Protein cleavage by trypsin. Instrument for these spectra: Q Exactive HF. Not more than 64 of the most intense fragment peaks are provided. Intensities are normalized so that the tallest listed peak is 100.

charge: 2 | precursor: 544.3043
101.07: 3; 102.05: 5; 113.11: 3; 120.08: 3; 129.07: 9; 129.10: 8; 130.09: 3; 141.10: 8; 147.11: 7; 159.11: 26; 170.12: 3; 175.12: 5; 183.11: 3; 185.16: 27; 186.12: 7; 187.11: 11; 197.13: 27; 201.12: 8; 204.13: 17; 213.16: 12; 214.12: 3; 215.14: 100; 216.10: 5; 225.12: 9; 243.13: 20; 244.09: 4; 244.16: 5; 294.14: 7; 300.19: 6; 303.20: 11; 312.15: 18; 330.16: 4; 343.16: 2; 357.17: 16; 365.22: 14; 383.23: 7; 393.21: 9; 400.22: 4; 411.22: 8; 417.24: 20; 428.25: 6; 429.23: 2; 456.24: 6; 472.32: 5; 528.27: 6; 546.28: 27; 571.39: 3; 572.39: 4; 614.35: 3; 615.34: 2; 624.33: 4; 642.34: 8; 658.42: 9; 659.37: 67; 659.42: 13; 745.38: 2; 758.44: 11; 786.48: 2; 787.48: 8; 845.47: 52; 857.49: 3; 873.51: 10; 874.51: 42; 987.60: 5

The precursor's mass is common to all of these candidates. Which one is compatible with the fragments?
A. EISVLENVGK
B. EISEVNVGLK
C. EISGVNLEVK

EISVLENVGK, candidate A. Matched b and y ion counts: 11 for A, 5 for B and 5 for C.

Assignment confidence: very strong, 99%
Peak annotations:
| m/z | ion |
|---|---|
| 102.05 | a1 |
| 129.10 | y1-H2O |
| 130.09 | y1-NH3 |
| 147.11 | y1 |
| 183.11 | IS-H2O internal |
| 186.12 | y2-H2O |
| 187.11 | y2-NH3 |
| 201.12 | IS internal |
| 204.13 | y2 |
| 214.12 | NV internal |
| 215.14 | a2 |
| 216.10 | EN-CO internal |
| 225.12 | b2-H2O |
| 243.13 | b2 |
| 244.09 | EN internal |
| 303.20 | y3 |
| 312.15 | b3-H2O |
| 330.16 | b3 |
| 343.16 | ENV internal |
| 357.17 | LEN internal |
| 400.22 | y4-NH3 |
| 411.22 | b4-H2O |
| 417.24 | y4 |
| 429.23 | b4 |
| 456.24 | VLEN internal |
| 528.27 | y5-H2O |
| 546.28 | y5 |
| 642.34 | y6-NH3 |
| 659.37 | y6 |
| 758.44 | y7 |
| 845.47 | y8 |
Probably co-isolated: VISQSVAILR, 2+, precursor 543.34. Ions: y1 175.12, b2 213.16, b3 300.19, b4 428.25, y4 472.32, y5 571.39, b6 614.35, y6 658.42, y7 786.48, y8 873.51